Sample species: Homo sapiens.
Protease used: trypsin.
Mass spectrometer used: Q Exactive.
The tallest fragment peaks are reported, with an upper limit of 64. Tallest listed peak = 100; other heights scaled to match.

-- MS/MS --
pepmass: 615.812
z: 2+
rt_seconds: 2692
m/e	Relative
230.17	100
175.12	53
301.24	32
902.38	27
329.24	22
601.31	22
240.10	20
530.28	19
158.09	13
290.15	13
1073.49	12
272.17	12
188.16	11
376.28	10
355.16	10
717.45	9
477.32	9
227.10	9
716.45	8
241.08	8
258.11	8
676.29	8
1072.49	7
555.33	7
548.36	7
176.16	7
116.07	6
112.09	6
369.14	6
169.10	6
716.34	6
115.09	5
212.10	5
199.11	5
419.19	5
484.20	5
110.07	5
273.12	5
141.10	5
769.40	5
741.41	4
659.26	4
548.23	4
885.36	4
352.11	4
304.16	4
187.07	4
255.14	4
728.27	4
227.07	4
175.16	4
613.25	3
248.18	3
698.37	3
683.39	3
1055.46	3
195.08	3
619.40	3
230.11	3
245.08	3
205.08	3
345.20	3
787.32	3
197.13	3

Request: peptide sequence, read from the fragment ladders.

Since the precursor at m/z 615.812 has charge 2+, its neutral mass is 1229.609 Da.

y fragments, read from the C-terminus, starting with one water and one proton (19.018):
y1 175.12: +156.10 = R
y2 290.15: +115.03 = D
y3 419.19: +129.04 = E
y4 548.23: +129.04 = E
y5 676.29: +128.06 = Q
y7 902.38: +226.09 = a gap consistent with E + P
Subtracting the last y ion from MH+: 328.24 = V with the terminal +229.16

From the N-terminus, the b series, with one proton (1.007) as its origin:
b1 329.24: +328.23 = V with the terminal +229.16
b3 555.33: +226.09 = a gap consistent with E + P
b4 683.39: +128.06 = Q

Putting the steps together: (tmt)-V[226.09 Da]QEEDR. This is not a full sequence.

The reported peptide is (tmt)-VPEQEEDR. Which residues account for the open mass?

PE weighs 226.095, for the gap of 226.09.
The peptide's calculated mass is 1229.609 Da.

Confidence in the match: 0.99
Annotated peaks: 112.09 imm. R-NH3, 158.09 y1-NH3, 175.12 y1, 230.17 whole tag, 273.12 y2-NH3, 290.15 y2, 301.24 a1, 329.24 b1, 355.16 int(PEQ), 419.19 y3, 484.20 int(PEQE), 548.23 y4, 555.33 b3, 613.25 int(PEQEE), 659.26 y5-NH3, 676.29 y5, 683.39 b4, 728.27 int(PEQEED), 787.32 y6-H2O, 885.36 y7-NH3, 902.38 y7